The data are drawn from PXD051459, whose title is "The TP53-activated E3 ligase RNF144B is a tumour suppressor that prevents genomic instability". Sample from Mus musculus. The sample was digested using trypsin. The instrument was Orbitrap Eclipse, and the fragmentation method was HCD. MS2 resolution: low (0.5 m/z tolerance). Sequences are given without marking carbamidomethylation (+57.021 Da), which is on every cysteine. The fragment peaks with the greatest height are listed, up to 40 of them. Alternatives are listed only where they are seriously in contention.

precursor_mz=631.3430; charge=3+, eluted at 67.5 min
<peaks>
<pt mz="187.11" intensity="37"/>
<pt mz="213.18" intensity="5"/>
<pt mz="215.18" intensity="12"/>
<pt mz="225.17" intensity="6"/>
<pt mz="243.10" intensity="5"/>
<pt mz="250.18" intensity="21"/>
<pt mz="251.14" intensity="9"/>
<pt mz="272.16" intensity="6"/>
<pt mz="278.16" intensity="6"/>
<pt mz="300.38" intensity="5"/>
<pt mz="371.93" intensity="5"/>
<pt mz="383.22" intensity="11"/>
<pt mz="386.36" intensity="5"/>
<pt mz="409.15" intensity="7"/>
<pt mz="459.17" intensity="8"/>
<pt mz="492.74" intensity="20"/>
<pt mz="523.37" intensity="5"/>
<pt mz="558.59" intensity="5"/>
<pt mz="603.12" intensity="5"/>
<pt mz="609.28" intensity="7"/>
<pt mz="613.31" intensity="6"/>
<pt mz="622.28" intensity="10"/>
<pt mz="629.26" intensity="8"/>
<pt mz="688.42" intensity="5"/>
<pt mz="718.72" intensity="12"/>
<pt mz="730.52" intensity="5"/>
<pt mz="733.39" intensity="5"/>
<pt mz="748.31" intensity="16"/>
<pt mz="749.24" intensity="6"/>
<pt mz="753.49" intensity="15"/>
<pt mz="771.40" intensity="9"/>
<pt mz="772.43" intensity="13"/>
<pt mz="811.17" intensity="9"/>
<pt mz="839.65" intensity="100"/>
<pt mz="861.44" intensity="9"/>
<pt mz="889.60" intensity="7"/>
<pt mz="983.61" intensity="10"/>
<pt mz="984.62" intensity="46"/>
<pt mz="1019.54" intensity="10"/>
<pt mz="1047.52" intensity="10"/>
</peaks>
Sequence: TLGN(+0.98)GRPFAVELLNPHR
P(correct): 90%
Runners-up: none close
Modifications: deamidation on N4
Theoretical neutral mass: 1891.0064 Da
Error: +0.4 ppm
From protein: tRNA pseudouridine synthase Pus10 (Pus10, Q9D3U0)
Taxon: Mus musculus
Order not fixed by the main ion series: T1-L2, G5-L12, P15-R17
Fragment annotation: 839.65 [y(15)^2+]; 187.11 [a(2)]; 753.49 [y(13)^2+]; 215.18 [b(2)]; 861.44 [y(7)-NH3]; 811.17 [y(14)^2+]; 629.26 [b(12)^2+]; 409.15 [y(3)]; 272.16 [b(3)]; 523.37 [y(4)]; 733.39 [b(14)-H2O^2+]